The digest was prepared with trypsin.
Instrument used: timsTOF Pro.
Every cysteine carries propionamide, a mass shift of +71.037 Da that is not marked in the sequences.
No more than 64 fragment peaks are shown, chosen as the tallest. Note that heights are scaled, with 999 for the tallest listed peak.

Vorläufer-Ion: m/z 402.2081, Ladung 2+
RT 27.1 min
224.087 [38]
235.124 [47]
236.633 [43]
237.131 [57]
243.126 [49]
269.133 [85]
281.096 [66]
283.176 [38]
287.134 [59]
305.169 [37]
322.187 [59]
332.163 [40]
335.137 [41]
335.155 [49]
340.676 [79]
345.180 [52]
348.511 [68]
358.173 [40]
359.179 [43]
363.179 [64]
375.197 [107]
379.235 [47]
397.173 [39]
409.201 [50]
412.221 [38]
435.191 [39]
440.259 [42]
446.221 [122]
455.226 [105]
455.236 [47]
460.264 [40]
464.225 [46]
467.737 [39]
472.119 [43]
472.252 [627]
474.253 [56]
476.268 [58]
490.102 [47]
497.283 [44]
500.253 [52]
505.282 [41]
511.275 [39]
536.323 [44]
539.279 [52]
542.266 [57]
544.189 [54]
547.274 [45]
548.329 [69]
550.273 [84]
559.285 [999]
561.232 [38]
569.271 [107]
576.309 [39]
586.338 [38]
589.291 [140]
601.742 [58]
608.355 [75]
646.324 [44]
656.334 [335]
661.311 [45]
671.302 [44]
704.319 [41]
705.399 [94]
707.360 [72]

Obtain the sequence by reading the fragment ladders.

The precursor sits at m/z 402.2081 with charge 2+, so the neutral mass is 802.402 Da.

Stepping through the y ions from the C-terminus, beginning from water plus a proton (19.018):
y(n) 375.197: +356.179 = a gap that this step does not resolve
y(n) 472.252: +97.055 = P
y(n) 559.285: +87.033 = S
y(n) 656.334: +97.049 = P
Subtract the last y ion from the whole peptide (MH+): 147.07 = F

b ladder, read from the N-terminal end, beginning with a proton (1.007):
b(n) 332.163: +331.156 = a gap that this step does not resolve
b(n) 500.253: +168.090 = perhaps A + P (order unknown)
Spacing between the final b ion and MH+ minus water: 285.15 = perhaps E + R, or V + W (order unknown)

From b 500.253, y 375.197 and the neutral mass: 71.03 = A

Reading, N- to C-terminus: FPSPA{285.15} (unresolved stretches are given as masses).

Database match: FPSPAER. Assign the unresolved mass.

Gap 285.15 -> ER (285.144)
Whole peptide: calculated 802.397 Da, measured 802.402.

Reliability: 95%
Fragment matches: y5 at 559.285, y4 at 472.252, y6 at 656.334, y3 at 375.197, y4-NH3 at 455.226, y2-NH3 at 287.134, y5-NH3 at 542.266, b5 at 500.253, y4²⁺ at 236.633, b3 at 332.163, y3-NH3 at 358.173